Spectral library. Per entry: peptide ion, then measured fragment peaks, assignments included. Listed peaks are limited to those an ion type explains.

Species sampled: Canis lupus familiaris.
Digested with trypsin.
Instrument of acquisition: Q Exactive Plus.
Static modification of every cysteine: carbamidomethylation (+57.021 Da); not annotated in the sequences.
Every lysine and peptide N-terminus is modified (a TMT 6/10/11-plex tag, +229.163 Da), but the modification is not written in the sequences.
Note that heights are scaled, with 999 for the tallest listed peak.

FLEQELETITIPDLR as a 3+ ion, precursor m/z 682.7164
> 101.071 <125> "Q immonium"
> 102.055 <317> "E immonium"
> 120.081 <398> "F immonium"
> 158.093 <58> "y1-NH3+"
> 175.118 <200> "y1+"
> 185.091 <91> "int(PD-CO)"
> 187.144 <200> "int(TI-CO)"
> 197.128 <69> "int(TI-H2O)"
> 201.123 <51> "int(DL-CO)"
> 213.087 <199> "int(PD)"
> 215.139 <134> "int(TI)"
> 229.119 <54> "int(DL)"
> 230.170 <370> "intact tag"
> 240.098 <55> "int(EQ-H2O)"
> 243.134 <61> "int(LE)"
> 258.108 <94> "int(EQ)"
> 271.176 <78> "y2-NH3+"
> 288.203 <999> "y2+"
> 326.171 <126> "int(IPD)"
> 377.236 <124> "b1+"
> 483.259 <158> "y4-NH3+"
> 490.322 <229> "b2+"
> 500.282 <285> "y4+"
> 613.366 <96> "y5+"
> 619.365 <317> "b3+"
> 714.414 <444> "y6+"
> 719.426 <57> "a4+"
> 747.423 <313> "b4+"
> 827.496 <148> "y7+"
> 848.466 <96> "a5+"
> 876.466 <632> "b5+"
> 928.544 <110> "y8+"
> 989.549 <152> "b6+"
> 1057.579 <83> "y9+"
> 1118.594 <114> "b7+"
> 1201.618 <99> "b8-H2O+"
P(correct): 0.99

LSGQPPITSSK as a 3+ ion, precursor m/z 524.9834
> 101.071 <47> "Q immonium"
> 230.170 <999> "intact tag"
> 315.259 <46> "a1+"
> 343.255 <100> "b1+"
> 376.276 <350> "y1+"
> 430.288 <72> "b2+"
> 463.308 <138> "y2+"
> 479.792 <127> "y7++"
> 487.309 <174> "b3+"
> 496.279 <199> "int(PPITS)"
> 550.340 <180> "y3+"
> 587.372 <174> "a4+"
> 598.340 <32> "b4-NH3+"
> 615.366 <633> "b4+"
> 651.388 <316> "y4+"
> 764.470 <54> "y5+"
> 861.523 <88> "y6+"
P(correct): 0.99

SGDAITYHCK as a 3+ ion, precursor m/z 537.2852
> 110.071 <633> "H immonium"
> 133.043 <23> "C(cam) immonium"
> 136.075 <350> "Y immonium"
> 230.170 <999> "intact tag"
> 337.186 <198> "y3++"
> 376.275 <253> "y1+"
> 418.718 <29> "y4++"
> 469.239 <26> "y5++"
> 489.250 <260> "b3+"
> 560.287 <302> "b4+"
> 645.374 <55> "a5+"
> 673.367 <319> "b5+"
> 756.408 <98> "b6-H2O+"
> 774.417 <115> "b6+"
> 836.428 <44> "y4+"
> 909.482 <24> "a7+"
> 937.479 <82> "b7+"
P(correct): 0.99